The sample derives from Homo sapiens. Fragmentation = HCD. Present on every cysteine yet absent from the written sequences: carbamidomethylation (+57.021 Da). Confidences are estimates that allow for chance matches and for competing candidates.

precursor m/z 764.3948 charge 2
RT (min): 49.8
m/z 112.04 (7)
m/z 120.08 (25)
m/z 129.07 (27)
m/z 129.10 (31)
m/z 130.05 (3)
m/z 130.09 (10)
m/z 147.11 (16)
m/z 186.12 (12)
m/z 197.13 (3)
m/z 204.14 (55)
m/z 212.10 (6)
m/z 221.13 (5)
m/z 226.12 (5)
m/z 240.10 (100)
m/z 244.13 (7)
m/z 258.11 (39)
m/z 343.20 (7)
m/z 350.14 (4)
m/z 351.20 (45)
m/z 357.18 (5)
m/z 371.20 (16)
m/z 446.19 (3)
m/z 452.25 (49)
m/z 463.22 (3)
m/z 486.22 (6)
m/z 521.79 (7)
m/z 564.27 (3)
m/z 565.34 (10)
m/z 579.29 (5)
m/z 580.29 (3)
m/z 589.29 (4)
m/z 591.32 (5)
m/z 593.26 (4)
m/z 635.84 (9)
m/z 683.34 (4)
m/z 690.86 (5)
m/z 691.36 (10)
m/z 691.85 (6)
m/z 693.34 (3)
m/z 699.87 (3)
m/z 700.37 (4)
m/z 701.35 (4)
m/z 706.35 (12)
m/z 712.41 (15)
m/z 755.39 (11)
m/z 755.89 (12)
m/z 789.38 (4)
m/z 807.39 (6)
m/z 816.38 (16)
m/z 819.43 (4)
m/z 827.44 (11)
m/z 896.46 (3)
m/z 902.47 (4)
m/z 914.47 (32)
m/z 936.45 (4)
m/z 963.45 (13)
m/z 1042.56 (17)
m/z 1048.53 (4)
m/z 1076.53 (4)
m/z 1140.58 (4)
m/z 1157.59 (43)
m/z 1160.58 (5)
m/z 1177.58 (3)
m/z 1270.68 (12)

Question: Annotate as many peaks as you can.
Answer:
147.11,y1 +K
204.14,y2 +G
351.20,y3 +F
452.25,y4 +T
565.34,y5 +I
712.41,y6 +F
827.44,y7 +D
914.47,y8 +S
1042.56,y9 +K
521.79,y9++
1157.59,y10 +D
579.29,y10++
1270.68,y11 +I
635.84,y11++
699.87,y12++ +Q
130.05,b1 +(ac)-S
258.11,b2 +Q
371.20,b3 +I
486.22,b4 +D
701.35,b6 +KS
816.38,b7 +D
963.45,b8 +F
1076.53,b9 +I
1177.58,b10 +T
589.29,b10++
129.10,y1-H2O
130.09,y1-NH3
186.12,y2-H2O
896.46,y8-H2O
690.86,y12-H2O++
691.36,y12-NH3++
240.10,b2-H2O
683.34,b6-H2O
580.29,b10-H2O++
343.20,a3
1048.53,a9
755.39,p-H2O++
755.89,p-NH3++
244.13,internal-DK
350.14,internal-SDF
357.18,internal-QID
446.19,internal-DKSD
463.22,internal-SDFI
120.08,immonium F
700.37,y12++ iso1

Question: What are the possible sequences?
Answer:
1. (ac)-SQIDKSDFITFGK (prob. 0.99)

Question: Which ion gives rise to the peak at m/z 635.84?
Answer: m/z 635.84, ion y11++, the last 11 residues (IDKSDFITFGK), charge 2+.